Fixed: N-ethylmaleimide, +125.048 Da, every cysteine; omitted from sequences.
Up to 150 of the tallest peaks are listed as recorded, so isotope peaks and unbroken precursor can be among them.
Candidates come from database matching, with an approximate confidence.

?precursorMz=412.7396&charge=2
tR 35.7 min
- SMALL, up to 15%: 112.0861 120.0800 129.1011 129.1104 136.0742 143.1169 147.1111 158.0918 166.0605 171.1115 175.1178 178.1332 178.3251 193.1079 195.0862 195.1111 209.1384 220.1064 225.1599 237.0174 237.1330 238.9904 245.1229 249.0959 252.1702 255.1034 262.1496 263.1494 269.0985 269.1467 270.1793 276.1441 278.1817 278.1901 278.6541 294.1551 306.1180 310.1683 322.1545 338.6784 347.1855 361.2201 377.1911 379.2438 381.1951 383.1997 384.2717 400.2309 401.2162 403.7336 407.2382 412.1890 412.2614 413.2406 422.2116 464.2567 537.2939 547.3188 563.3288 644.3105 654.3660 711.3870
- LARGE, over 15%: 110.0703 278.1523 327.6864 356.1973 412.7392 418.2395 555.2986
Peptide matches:
1. LGVHGVSR	85%
2. IGVHGVSR	10%
These differ only by I and L, which have the same mass.
Formula: C35H61N13O10 | Calculated mass: 823.4664 Da | Mass error: -2.2 ppm | Explained intensity: 90% | Backbone bonds with an ion: 7 of 7 | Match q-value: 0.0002 | Observed mass: 823.465 Da | Residues whose order the peaks leave open: none
Fragment annotation for the leading candidate:
m/z 278.15: y5++
m/z 412.74: precursor++
m/z 418.24: y4
m/z 555.30: y5
m/z 356.20: y7++
m/z 110.07: H immonium
m/z 327.69: y6++
m/z 711.39: y7
m/z 379.24: a4
m/z 175.12: y1
m/z 171.11: b2
m/z 407.24: b4
m/z 654.37: y6
m/z 294.16: int(GVH)
m/z 403.73: precursor-H2O++
m/z 361.22: y3
m/z 237.13: int(VH)
m/z 262.15: y2
m/z 245.12: y2-NH3
m/z 209.14: int(VH-CO)
m/z 195.09: int(HG)
m/z 413.24: precursor++ isotope
m/z 464.26: b5
m/z 400.23: y4-H2O
m/z 401.22: y4-NH3
m/z 563.33: b6
m/z 112.09: R-NH3 immonium
m/z 278.65: y5++ isotope
m/z 269.15: y5-H2O++
m/z 252.17: b3-H2O
m/z 270.18: b3
m/z 158.09: y1-NH3
m/z 143.12: a2

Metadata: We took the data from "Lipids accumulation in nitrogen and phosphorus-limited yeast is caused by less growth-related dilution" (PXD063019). Species listed for the study: Yarrowia lipolytica and Rhodotorula toruloides. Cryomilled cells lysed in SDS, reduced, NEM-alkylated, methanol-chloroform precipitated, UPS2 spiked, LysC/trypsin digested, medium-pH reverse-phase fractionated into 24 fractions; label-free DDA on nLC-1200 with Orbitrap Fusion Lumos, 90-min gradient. Sample details: strain: IFO0880; material: cells; method: label-free data-dependent acquisition, Orbitrap Fusion Lumos. The digest was prepared with trypsin. The fragments were produced by HCD.